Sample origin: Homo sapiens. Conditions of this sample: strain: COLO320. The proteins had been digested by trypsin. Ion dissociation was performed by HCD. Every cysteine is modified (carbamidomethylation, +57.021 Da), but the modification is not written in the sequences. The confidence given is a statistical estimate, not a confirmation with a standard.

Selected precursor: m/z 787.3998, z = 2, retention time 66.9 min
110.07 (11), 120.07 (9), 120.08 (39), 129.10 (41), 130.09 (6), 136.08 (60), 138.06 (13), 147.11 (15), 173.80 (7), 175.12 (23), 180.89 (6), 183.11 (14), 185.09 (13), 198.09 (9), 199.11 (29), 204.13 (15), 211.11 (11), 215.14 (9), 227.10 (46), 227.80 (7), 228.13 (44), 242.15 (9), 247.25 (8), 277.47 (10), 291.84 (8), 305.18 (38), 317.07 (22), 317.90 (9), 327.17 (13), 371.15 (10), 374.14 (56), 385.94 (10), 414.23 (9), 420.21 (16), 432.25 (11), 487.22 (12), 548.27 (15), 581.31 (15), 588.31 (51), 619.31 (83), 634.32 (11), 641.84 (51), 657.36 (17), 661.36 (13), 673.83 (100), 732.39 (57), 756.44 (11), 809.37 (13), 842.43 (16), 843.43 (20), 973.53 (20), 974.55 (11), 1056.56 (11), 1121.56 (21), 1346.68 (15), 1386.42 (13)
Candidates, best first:
* LNPEM[Oxidation]LQIAQDTGK (99%)
Theoretical neutral mass: 1572.7818 Da | Error: +2.1 ppm | Matched intensity: 49% | Cleavages seen: 9 of 13 | Protein: Transformation/transcription domain-associated protein (TRRAP, Q9Y4A5) | Location: 3691-3704 | Order taken from the database: L1-N2, P3-M5, L6-Q7
Peak labels:
129.10	y1-18
130.09	y1-17
147.11	y1
204.13	y2
211.11	b2-17
228.13	b2
305.18	y3
374.14	int(PEM[Oxidation])
420.21	y4
548.27	y5
619.31	y6
641.84	y12-64^2+
673.83	y12^2+
732.39	y7
842.43	y8-18
843.43	y8-17
973.53	y9